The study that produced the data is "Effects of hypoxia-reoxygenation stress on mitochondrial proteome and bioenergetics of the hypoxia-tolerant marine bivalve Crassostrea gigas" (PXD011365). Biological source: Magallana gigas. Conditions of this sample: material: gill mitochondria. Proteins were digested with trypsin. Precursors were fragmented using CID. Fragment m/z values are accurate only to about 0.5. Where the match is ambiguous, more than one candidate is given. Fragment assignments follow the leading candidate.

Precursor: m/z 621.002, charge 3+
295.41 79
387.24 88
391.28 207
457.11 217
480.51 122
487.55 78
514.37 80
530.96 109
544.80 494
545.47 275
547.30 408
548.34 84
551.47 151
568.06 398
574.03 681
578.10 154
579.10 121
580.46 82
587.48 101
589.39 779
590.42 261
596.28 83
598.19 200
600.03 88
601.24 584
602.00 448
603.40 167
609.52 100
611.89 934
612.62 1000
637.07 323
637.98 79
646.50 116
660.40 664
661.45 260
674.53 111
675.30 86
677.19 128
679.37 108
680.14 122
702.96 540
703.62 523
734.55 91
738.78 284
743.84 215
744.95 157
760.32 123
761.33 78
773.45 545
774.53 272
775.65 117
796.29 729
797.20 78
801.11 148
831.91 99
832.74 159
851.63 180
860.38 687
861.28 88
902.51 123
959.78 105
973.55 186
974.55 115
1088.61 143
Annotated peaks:
589.39  y5+
295.41  y5++
660.40  y6+
773.45  y7+
387.24  y7++
902.51  y8+
973.55  y9+
487.55  y9++
551.47  y10++
674.53  y12++
702.96  y13++
738.78  y14++
796.29  y15++
860.38  y16++
574.03  y16+++
457.11  b5+
514.37  b6+
760.32  b8+
480.51  b10++
1088.61  b11+
544.80  b11++
601.24  b12++
637.07  b13++
596.28  b7-NH3+
590.42  y5+ isotope
661.45  y6+ isotope
761.33  b8+ isotope
774.53  y7+ isotope
974.55  y9+ isotope
Top hit: AAQDAGVFKAEIAPITMK
Probability correct: 0.99
Modifications: none | Formula: C83H137N21O25S | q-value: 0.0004 | Order not shown by the fragments: V7-F8, P14-K18